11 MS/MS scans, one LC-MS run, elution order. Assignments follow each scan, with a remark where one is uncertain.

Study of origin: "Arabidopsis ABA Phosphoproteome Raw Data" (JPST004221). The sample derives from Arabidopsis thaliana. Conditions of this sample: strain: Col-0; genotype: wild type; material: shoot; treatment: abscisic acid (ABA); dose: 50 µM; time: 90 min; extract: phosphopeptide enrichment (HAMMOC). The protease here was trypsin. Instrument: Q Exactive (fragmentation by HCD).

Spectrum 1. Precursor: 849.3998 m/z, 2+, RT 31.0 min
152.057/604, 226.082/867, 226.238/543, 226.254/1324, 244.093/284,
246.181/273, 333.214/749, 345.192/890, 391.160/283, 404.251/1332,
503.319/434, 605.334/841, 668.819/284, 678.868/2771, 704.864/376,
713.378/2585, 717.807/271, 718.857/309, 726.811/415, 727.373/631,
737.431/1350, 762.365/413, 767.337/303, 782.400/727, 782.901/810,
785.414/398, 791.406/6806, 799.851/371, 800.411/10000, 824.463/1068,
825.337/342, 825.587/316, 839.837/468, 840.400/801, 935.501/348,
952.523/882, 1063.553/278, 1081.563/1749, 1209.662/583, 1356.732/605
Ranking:
1. SSS[Phospho]FKEQSPHVASVK [98%]
Mass error: +1.7 ppm; Explained intensity: 64%
Assignments:
152.057/604 = unknown, 226.082/867 = unknown, 226.238/543 = unknown, 226.254/1324 = unknown, 244.093/284 = b3-H3PO4,
246.181/273 = y2, 333.214/749 = y3, 345.192/890 = unknown, 391.160/283 = b4-H3PO4, 404.251/1332 = y4,
503.319/434 = y5, 605.334/841 = y11^2, 668.819/284 = unknown, 678.868/2771 = y12^2, 704.864/376 = unknown,
713.378/2585 = y13-H3PO4^2, 717.807/271 = b13-H2O^2, 718.857/309 = unknown, 726.811/415 = b13^2, 727.373/631 = unknown,
737.431/1350 = y7, 762.365/413 = y13^2, 767.337/303 = b14-H2O^2, 782.400/727 = unknown, 782.901/810 = unknown,
785.414/398 = unknown, 791.406/6806 = unknown, 799.851/371 = unknown, 800.411/10000 = parent-H3PO4^2, 824.463/1068 = y8,
825.337/342 = unknown, 825.587/316 = unknown, 839.837/468 = unknown, 840.400/801 = parent-H2O^2, 935.501/348 = y9-NH3,
952.523/882 = y9, 1063.553/278 = y10-H2O, 1081.563/1749 = y10, 1209.662/583 = y11, 1356.732/605 = y12

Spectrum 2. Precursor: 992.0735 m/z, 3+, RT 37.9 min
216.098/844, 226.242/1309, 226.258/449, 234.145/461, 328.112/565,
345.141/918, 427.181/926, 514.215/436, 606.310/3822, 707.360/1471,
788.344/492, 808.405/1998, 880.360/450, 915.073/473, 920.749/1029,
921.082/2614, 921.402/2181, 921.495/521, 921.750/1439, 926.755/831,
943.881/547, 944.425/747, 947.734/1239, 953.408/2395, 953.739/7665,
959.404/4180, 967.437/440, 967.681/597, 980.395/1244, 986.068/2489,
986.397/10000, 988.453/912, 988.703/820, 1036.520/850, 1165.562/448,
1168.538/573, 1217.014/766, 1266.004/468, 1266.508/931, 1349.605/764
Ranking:
1. QSEVSEAEEKS[Phospho]DKS[Phospho]DEDLTTPSTSSK [90%]
2. QSEVS[Phospho]EAEEKSDKS[Phospho]DEDLTTPSTSSK [5%]
Mass error: +2.9 ppm; Explained intensity: 50%
Assignments under the best match:
216.098/844 = b2, 226.242/1309 = unknown, 226.258/449 = unknown, 234.145/461 = y2, 328.112/565 = b3-NH3,
345.141/918 = b3, 427.181/926 = b4-NH3, 514.215/436 = b5-NH3, 606.310/3822 = y6, 707.360/1471 = y7,
788.344/492 = y14^2, 808.405/1998 = y8, 880.360/450 = y16-H3PO4^2, 915.073/473 = unknown, 920.749/1029 = unknown,
921.082/2614 = unknown, 921.402/2181 = unknown, 921.495/521 = y9, 921.750/1439 = unknown, 926.755/831 = unknown,
943.881/547 = unknown, 944.425/747 = y17-H3PO4^2, 947.734/1239 = unknown, 953.408/2395 = unknown, 953.739/7665 = unknown,
959.404/4180 = unknown, 967.437/440 = unknown, 967.681/597 = unknown, 980.395/1244 = unknown, 986.068/2489 = parent-H2O^3,
986.397/10000 = parent-NH3^3, 988.453/912 = unknown, 988.703/820 = unknown, 1036.520/850 = y10, 1165.562/448 = y11,
1168.538/573 = unknown, 1217.014/766 = y22-H3PO4^2, 1266.004/468 = y22^2, 1266.508/931 = y22^2 13C, 1349.605/764 = y13-H3PO4

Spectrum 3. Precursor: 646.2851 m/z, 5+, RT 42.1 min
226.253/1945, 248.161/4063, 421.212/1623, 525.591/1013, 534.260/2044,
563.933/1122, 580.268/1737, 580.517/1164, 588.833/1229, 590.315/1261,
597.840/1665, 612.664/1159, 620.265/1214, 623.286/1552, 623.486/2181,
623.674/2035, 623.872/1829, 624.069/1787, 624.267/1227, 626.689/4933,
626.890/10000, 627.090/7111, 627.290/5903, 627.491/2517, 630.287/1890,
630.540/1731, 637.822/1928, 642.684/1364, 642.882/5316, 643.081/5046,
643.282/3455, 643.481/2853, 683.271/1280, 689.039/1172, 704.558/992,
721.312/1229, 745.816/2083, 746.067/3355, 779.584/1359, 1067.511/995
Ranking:
1. LGKES[Phospho]DAEPDRMEDHQELPENHNVETK [90%]
Mass error: +0.5 ppm; Explained intensity: 60%
Assignments:
226.253/1945 = unknown, 248.161/4063 = y2, 421.212/1623 = y7^2, 525.591/1013 = y13^3, 534.260/2044 = y9^2,
563.933/1122 = y14^3, 580.268/1737 = unknown, 580.517/1164 = unknown, 588.833/1229 = unknown, 590.315/1261 = y5,
597.840/1665 = unknown, 612.664/1159 = unknown, 620.265/1214 = unknown, 623.286/1552 = unknown, 623.486/2181 = unknown,
623.674/2035 = unknown, 623.872/1829 = unknown, 624.069/1787 = unknown, 624.267/1227 = unknown, 626.689/4933 = parent-H3PO4^5,
626.890/10000 = parent-H3PO4^5 13C, 627.090/7111 = parent-H3PO4^5 13C2, 627.290/5903 = parent-H3PO4^5 13C3, 627.491/2517 = unknown, 630.287/1890 = unknown,
630.540/1731 = unknown, 637.822/1928 = unknown, 642.684/1364 = parent-H2O^5, 642.882/5316 = parent-NH3^5, 643.081/5046 = parent-NH3^5 13C,
643.282/3455 = parent-NH3^5 13C2, 643.481/2853 = parent-NH3^5 13C3, 683.271/1280 = b17^3, 689.039/1172 = unknown, 704.558/992 = unknown,
721.312/1229 = unknown, 745.816/2083 = unknown, 746.067/3355 = unknown, 779.584/1359 = unknown, 1067.511/995 = y9

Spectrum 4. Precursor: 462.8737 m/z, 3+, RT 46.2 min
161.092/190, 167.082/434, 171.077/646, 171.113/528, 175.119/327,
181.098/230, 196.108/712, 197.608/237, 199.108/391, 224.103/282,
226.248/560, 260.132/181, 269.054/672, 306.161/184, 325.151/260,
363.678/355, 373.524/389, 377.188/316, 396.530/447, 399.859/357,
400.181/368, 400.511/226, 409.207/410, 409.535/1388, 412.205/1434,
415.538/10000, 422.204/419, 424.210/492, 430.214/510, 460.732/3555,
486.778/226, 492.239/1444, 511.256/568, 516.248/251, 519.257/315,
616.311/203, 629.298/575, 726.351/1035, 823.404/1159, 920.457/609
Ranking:
1. TS[Phospho]PTPPPHWMR [85%]
2. T[Phospho]SPTPPPHWMR [15%]
Mass error: +3.0 ppm; Explained intensity: 41%
Assignments under the best match:
161.092/190 = unknown, 167.082/434 = unknown, 171.077/646 = b2-H3PO4, 171.113/528 = unknown, 175.119/327 = y1,
181.098/230 = unknown, 196.108/712 = unknown, 197.608/237 = unknown, 199.108/391 = unknown, 224.103/282 = unknown,
226.248/560 = unknown, 260.132/181 = unknown, 269.054/672 = b2, 306.161/184 = y2, 325.151/260 = unknown,
363.678/355 = y5^2, 373.524/389 = y9^3, 377.188/316 = unknown, 396.530/447 = unknown, 399.859/357 = unknown,
400.181/368 = unknown, 400.511/226 = unknown, 409.207/410 = unknown, 409.535/1388 = unknown, 412.205/1434 = y6^2,
415.538/10000 = unknown, 422.204/419 = unknown, 424.210/492 = unknown, 430.214/510 = parent-H3PO4^3, 460.732/3555 = y7^2,
486.778/226 = unknown, 492.239/1444 = y3, 511.256/568 = y8^2, 516.248/251 = unknown, 519.257/315 = unknown,
616.311/203 = unknown, 629.298/575 = y4, 726.351/1035 = y5, 823.404/1159 = y6, 920.457/609 = y7

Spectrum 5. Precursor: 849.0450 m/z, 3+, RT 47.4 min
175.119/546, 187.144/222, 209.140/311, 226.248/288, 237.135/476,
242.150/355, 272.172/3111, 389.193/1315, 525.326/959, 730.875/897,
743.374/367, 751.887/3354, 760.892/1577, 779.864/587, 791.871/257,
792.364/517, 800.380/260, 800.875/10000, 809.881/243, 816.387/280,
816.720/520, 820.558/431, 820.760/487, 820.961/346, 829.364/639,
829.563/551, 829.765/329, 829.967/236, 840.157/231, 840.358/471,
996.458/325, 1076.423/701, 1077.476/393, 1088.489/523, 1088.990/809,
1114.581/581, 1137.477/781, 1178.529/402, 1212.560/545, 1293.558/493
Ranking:
1. HVAQSETVGEGS[Phospho]QEGFQHVADPR [30%]
2. HVAQS[Phospho]ETVGEGSQEGFQHVADPR [20%]
3. HVAQSET[Phospho]VGEGSQEGFQHVADPR [10%]
Assignments under the best match:
175.119/546 = y1, 187.144/222 = unknown, 209.140/311 = a2, 226.248/288 = unknown, 237.135/476 = b2,
242.150/355 = unknown, 272.172/3111 = y2, 389.193/1315 = unknown, 525.326/959 = unknown, 730.875/897 = unknown,
743.374/367 = unknown, 751.887/3354 = unknown, 760.892/1577 = unknown, 779.864/587 = unknown, 791.871/257 = unknown,
792.364/517 = unknown, 800.380/260 = unknown, 800.875/10000 = unknown, 809.881/243 = unknown, 816.387/280 = parent-H3PO4^3,
816.720/520 = parent-H3PO4^3 13C, 820.558/431 = unknown, 820.760/487 = unknown, 820.961/346 = unknown, 829.364/639 = unknown,
829.563/551 = unknown, 829.765/329 = unknown, 829.967/236 = unknown, 840.157/231 = unknown, 840.358/471 = unknown,
996.458/325 = unknown, 1076.423/701 = unknown, 1077.476/393 = b11-H2O, 1088.489/523 = b21-H3PO4^2, 1088.990/809 = b21-H3PO4^2 13C,
1114.581/581 = unknown, 1137.477/781 = b21^2, 1178.529/402 = unknown, 1212.560/545 = unknown, 1293.558/493 = unknown

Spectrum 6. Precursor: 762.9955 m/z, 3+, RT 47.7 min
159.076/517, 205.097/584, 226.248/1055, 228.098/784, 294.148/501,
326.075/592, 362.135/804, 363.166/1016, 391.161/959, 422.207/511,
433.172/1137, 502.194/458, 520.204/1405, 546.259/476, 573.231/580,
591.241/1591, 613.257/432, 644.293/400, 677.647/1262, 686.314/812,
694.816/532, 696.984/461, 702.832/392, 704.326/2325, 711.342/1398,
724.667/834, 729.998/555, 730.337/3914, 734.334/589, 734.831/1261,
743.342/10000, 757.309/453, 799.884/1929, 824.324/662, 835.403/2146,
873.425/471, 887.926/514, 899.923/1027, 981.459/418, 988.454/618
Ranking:
1. TGS[Phospho]YEALPTNNADSNHIQM[Oxidation]K [80%]
2. T[Phospho]GSYEALPTNNADSNHIQM[Oxidation]K [20%]
Assignments under the best match:
159.076/517 = b2, 205.097/584 = unknown, 226.248/1055 = unknown, 228.098/784 = b3-H3PO4, 294.148/501 = y2,
326.075/592 = b3, 362.135/804 = unknown, 363.166/1016 = unknown, 391.161/959 = b4-H3PO4, 422.207/511 = y3,
433.172/1137 = unknown, 502.194/458 = unknown, 520.204/1405 = b5-H3PO4, 546.259/476 = unknown, 573.231/580 = unknown,
591.241/1591 = b6-H3PO4, 613.257/432 = int(PTNNAD), 644.293/400 = y11^2, 677.647/1262 = unknown, 686.314/812 = unknown,
694.816/532 = y12^2, 696.984/461 = unknown, 702.832/392 = unknown, 704.326/2325 = b7-H3PO4, 711.342/1398 = y13-CH4SO^2,
724.667/834 = unknown, 729.998/555 = unknown, 730.337/3914 = parent-H3PO4^3, 734.334/589 = y13-H2O^2, 734.831/1261 = y13-NH3^2,
743.342/10000 = y13^2, 757.309/453 = unknown, 799.884/1929 = y14^2, 824.324/662 = unknown, 835.403/2146 = y15^2,
873.425/471 = y7, 887.926/514 = unknown, 899.923/1027 = y16^2, 981.459/418 = y17^2, 988.454/618 = y8

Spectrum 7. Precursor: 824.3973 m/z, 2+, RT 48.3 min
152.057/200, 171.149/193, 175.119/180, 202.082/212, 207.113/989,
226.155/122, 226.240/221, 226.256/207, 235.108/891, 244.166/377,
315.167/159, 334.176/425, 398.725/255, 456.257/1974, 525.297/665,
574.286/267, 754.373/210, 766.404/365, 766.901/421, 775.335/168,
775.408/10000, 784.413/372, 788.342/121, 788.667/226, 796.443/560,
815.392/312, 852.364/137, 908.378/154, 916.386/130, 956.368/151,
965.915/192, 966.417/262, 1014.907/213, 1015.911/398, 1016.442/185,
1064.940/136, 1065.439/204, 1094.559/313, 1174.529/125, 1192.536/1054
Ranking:
1. SNIADLAS[Phospho]PSRPPSR [90%]
Mass error: +1.4 ppm; Explained intensity: 69%
Assignments:
152.057/200 = unknown, 171.149/193 = unknown, 175.119/180 = y1, 202.082/212 = b2, 207.113/989 = unknown,
226.155/122 = unknown, 226.240/221 = unknown, 226.256/207 = unknown, 235.108/891 = unknown, 244.166/377 = unknown,
315.167/159 = b3, 334.176/425 = unknown, 398.725/255 = y7^2, 456.257/1974 = y4, 525.297/665 = y10-H3PO4^2,
574.286/267 = y10^2, 754.373/210 = b8-H3PO4, 766.404/365 = unknown, 766.901/421 = unknown, 775.335/168 = unknown,
775.408/10000 = parent-H3PO4^2, 784.413/372 = unknown, 788.342/121 = unknown, 788.667/226 = unknown, 796.443/560 = y7,
815.392/312 = parent-H2O^2, 852.364/137 = unknown, 908.378/154 = unknown, 916.386/130 = unknown, 956.368/151 = unknown,
965.915/192 = unknown, 966.417/262 = unknown, 1014.907/213 = unknown, 1015.911/398 = unknown, 1016.442/185 = unknown,
1064.940/136 = unknown, 1065.439/204 = unknown, 1094.559/313 = b11-H3PO4, 1174.529/125 = b11-H2O, 1192.536/1054 = b11

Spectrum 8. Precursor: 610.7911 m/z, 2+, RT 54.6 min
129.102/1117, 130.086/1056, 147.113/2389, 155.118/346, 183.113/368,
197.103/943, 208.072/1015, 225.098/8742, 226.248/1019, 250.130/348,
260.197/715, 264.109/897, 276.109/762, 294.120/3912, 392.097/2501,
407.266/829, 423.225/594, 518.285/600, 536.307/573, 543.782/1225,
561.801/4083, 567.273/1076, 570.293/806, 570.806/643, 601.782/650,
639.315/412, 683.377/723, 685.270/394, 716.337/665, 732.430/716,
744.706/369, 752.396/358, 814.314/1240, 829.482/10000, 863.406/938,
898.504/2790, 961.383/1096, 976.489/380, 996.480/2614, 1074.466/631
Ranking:
1. SHS[Phospho]PPVEFIK [99%]
Mass error: +3.1 ppm; Explained intensity: 87%
Assignments:
129.102/1117 = y1-H2O, 130.086/1056 = y1-NH3, 147.113/2389 = y1, 155.118/346 = unknown, 183.113/368 = unknown,
197.103/943 = a2, 208.072/1015 = unknown, 225.098/8742 = b2, 226.248/1019 = unknown, 250.130/348 = unknown,
260.197/715 = y2, 264.109/897 = unknown, 276.109/762 = unknown, 294.120/3912 = b3-H3PO4, 392.097/2501 = b3,
407.266/829 = y3, 423.225/594 = int(PPVE), 518.285/600 = y9-H3PO4^2, 536.307/573 = y4, 543.782/1225 = unknown,
561.801/4083 = parent-H3PO4^2, 567.273/1076 = y9^2, 570.293/806 = int(PPVEF), 570.806/643 = unknown, 601.782/650 = parent-H2O^2,
639.315/412 = unknown, 683.377/723 = int(PPVEFI), 685.270/394 = b6, 716.337/665 = b7-H3PO4, 732.430/716 = y6,
744.706/369 = unknown, 752.396/358 = unknown, 814.314/1240 = b7, 829.482/10000 = y7, 863.406/938 = b8-H3PO4,
898.504/2790 = y8-H3PO4, 961.383/1096 = b8, 976.489/380 = b9-H3PO4, 996.480/2614 = y8, 1074.466/631 = b9

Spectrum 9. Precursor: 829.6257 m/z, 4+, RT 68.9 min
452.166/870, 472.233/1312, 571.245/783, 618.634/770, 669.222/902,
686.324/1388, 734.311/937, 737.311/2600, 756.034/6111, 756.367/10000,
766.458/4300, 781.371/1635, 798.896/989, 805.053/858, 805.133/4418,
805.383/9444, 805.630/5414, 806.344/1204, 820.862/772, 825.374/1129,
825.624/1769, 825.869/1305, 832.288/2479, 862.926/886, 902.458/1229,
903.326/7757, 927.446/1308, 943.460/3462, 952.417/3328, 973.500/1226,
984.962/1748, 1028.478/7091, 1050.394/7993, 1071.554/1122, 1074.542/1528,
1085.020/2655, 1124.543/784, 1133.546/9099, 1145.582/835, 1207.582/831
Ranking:
1. RS[Phospho]ESEYAFPISDEQTTHWKPQQQASER [50%]
2. RSES[Phospho]EYAFPISDEQTTHWKPQQQASER [40%]
Assignments under the best match:
452.166/870 = b7^2, 472.233/1312 = y8^2, 571.245/783 = b5-H3PO4, 618.634/770 = y15^3, 669.222/902 = b5,
686.324/1388 = unknown, 734.311/937 = b6-H3PO4, 737.311/2600 = unknown, 756.034/6111 = y19^3, 756.367/10000 = y19^3 13C,
766.458/4300 = unknown, 781.371/1635 = unknown, 798.896/989 = y13^2, 805.053/858 = y20^3, 805.133/4418 = parent-H3PO4^4,
805.383/9444 = parent-H3PO4^4 13C, 805.630/5414 = parent-H3PO4^4 13C2, 806.344/1204 = unknown, 820.862/772 = unknown, 825.374/1129 = unknown,
825.624/1769 = unknown, 825.869/1305 = unknown, 832.288/2479 = b6, 862.926/886 = y14^2, 902.458/1229 = unknown,
903.326/7757 = b7, 927.446/1308 = y15^2, 943.460/3462 = y8, 952.417/3328 = b8-H3PO4, 973.500/1226 = unknown,
984.962/1748 = y16^2, 1028.478/7091 = y17^2, 1050.394/7993 = b8, 1071.554/1122 = y9, 1074.542/1528 = unknown,
1085.020/2655 = y18^2, 1124.543/784 = y19-H2O^2, 1133.546/9099 = y19^2, 1145.582/835 = unknown, 1207.582/831 = unknown

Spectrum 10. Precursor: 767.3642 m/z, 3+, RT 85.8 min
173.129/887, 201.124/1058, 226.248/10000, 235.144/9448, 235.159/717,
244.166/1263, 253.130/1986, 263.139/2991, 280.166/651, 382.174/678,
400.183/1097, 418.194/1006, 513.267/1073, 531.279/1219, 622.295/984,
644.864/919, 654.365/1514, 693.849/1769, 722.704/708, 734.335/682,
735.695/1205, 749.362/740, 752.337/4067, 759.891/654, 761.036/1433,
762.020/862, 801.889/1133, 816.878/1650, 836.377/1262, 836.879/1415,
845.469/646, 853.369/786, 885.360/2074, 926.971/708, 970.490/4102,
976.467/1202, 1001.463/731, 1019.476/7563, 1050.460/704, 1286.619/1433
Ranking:
1. YVSSNFSEPGRNPLPPFS[Phospho]PK [90%]
Mass error: +1.4 ppm; Explained intensity: 49%
Assignments:
173.129/887 = unknown, 201.124/1058 = unknown, 226.248/10000 = unknown, 235.144/9448 = a2, 235.159/717 = unknown,
244.166/1263 = y2, 253.130/1986 = unknown, 263.139/2991 = b2, 280.166/651 = unknown, 382.174/678 = unknown,
400.183/1097 = unknown, 418.194/1006 = unknown, 513.267/1073 = unknown, 531.279/1219 = unknown, 622.295/984 = unknown,
644.864/919 = y12-H3PO4^2, 654.365/1514 = y6-H3PO4, 693.849/1769 = y12^2, 722.704/708 = unknown, 734.335/682 = unknown,
735.695/1205 = unknown, 749.362/740 = y13-H2O^2, 752.337/4067 = y6, 759.891/654 = unknown, 761.036/1433 = unknown,
762.020/862 = unknown, 801.889/1133 = y14^2, 816.878/1650 = unknown, 836.377/1262 = unknown, 836.879/1415 = unknown,
845.469/646 = unknown, 853.369/786 = unknown, 885.360/2074 = unknown, 926.971/708 = y17-H3PO4^2, 970.490/4102 = y18-H3PO4^2,
976.467/1202 = unknown, 1001.463/731 = unknown, 1019.476/7563 = y18^2, 1050.460/704 = b10-H2O, 1286.619/1433 = unknown

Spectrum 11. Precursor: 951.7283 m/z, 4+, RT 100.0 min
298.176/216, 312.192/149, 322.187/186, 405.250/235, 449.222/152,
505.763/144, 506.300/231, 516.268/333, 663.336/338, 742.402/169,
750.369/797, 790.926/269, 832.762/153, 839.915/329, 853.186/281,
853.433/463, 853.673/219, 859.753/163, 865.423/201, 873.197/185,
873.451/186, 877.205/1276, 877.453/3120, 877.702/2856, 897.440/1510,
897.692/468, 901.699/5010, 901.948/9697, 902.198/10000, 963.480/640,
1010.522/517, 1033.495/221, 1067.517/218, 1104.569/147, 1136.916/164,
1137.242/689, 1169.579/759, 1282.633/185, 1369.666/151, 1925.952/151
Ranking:
1. SLPPPIT[Phospho]PSPSISSTAHKPAISSTSGSQLFSFGHFR [40%]
2. SLPPPITPS[Phospho]PSISSTAHKPAISSTSGSQLFSFGHFR [35%]
Assignments under the best match:
298.176/216 = b3, 312.192/149 = unknown, 322.187/186 = y2, 405.250/235 = unknown, 449.222/152 = y7^2,
505.763/144 = y8^2, 506.300/231 = unknown, 516.268/333 = y4, 663.336/338 = y5, 742.402/169 = unknown,
750.369/797 = y6, 790.926/269 = unknown, 832.762/153 = unknown, 839.915/329 = unknown, 853.186/281 = unknown,
853.433/463 = unknown, 853.673/219 = unknown, 859.753/163 = unknown, 865.423/201 = b8-H2O, 873.197/185 = unknown,
873.451/186 = unknown, 877.205/1276 = unknown, 877.453/3120 = unknown, 877.702/2856 = unknown, 897.440/1510 = y7,
897.692/468 = unknown, 901.699/5010 = y34^4, 901.948/9697 = y34^4 13C, 902.198/10000 = y34^4 13C2, 963.480/640 = y18^2,
1010.522/517 = y8, 1033.495/221 = unknown, 1067.517/218 = b10, 1104.569/147 = unknown, 1136.916/164 = unknown,
1137.242/689 = unknown, 1169.579/759 = y33^3, 1282.633/185 = y11, 1369.666/151 = y12, 1925.952/151 = y18